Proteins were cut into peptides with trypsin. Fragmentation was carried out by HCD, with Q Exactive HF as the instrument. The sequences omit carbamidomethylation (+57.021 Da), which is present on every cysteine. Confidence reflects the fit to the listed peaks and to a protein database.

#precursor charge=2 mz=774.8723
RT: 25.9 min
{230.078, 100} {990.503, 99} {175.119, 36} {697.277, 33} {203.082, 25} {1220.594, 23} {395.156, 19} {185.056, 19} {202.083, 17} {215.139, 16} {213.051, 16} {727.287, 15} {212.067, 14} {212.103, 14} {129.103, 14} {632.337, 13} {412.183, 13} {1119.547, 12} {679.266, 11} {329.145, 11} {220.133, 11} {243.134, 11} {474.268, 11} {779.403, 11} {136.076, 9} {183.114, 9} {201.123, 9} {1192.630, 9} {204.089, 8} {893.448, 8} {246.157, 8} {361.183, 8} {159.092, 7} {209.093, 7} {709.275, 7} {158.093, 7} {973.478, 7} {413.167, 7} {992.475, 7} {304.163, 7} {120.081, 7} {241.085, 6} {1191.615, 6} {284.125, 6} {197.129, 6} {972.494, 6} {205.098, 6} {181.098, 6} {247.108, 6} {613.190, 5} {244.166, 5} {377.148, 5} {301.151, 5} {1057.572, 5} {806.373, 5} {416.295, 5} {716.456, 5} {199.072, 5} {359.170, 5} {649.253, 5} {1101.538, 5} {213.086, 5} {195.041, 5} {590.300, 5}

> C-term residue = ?
Arginine (R)

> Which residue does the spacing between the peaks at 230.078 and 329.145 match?
The gap is 99.067, which matches valine (V), residue mass 99.068.

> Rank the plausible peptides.
DNVTEPNFGTLGER
How sure: 99%
Could also be: none

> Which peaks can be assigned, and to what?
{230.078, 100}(b2) {990.503, 99}(y9) {175.119, 36}(y1) {697.277, 33}(n/a) {203.082, 25}(n/a) {1220.594, 23}(y11) {395.156, 19}(n/a) {185.056, 19}(n/a) {202.083, 17}(a2) {215.139, 16}(internal TL) {213.051, 16}(b2-NH3) {727.287, 15}(n/a) {212.067, 14}(b2-H2O) {212.103, 14}(internal PN) {129.103, 14}(n/a) {632.337, 13}(y6) {412.183, 13}(b4-H2O) {1119.547, 12}(y10) {679.266, 11}(n/a) {329.145, 11}(b3) {220.133, 11}(n/a) {243.134, 11}(n/a) {474.268, 11}(y4) {779.403, 11}(y7) {136.076, 9}(n/a) {183.114, 9}(internal VT-H2O) {201.123, 9}(internal VT) {1192.630, 9}(n/a) {204.089, 8}(n/a) {893.448, 8}(y8) {246.157, 8}(n/a) {361.183, 8}(y3) {159.092, 7}(n/a) {209.093, 7}(n/a) {709.275, 7}(n/a) {158.093, 7}(y1-NH3) {973.478, 7}(y9-NH3) {413.167, 7}(b4-NH3) {992.475, 7}(n/a) {304.163, 7}(y2) {120.081, 7}(Imm-F) {241.085, 6}(n/a) {1191.615, 6}(n/a) {284.125, 6}(n/a) {197.129, 6}(internal TL-H2O) {972.494, 6}(y9-H2O) {205.098, 6}(internal FG) {181.098, 6}(n/a) {247.108, 6}(n/a) {613.190, 5}(n/a) {244.166, 5}(n/a) {377.148, 5}(n/a) {301.151, 5}(a3) {1057.572, 5}(n/a) {806.373, 5}(n/a) {416.295, 5}(n/a) {716.456, 5}(n/a) {199.072, 5}(n/a) {359.170, 5}(internal PNF) {649.253, 5}(n/a) {1101.538, 5}(y10-H2O) {213.086, 5}(n/a) {195.041, 5}(n/a) {590.300, 5}(n/a)

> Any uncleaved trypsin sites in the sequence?
Missed cleavages: none.

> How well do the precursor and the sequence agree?
The error is +5.5 ppm relative to the theoretical m/z of 774.8681.

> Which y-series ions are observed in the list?
y1, y2, y3, y4, y6, y7, y8, y9, y10 and y11.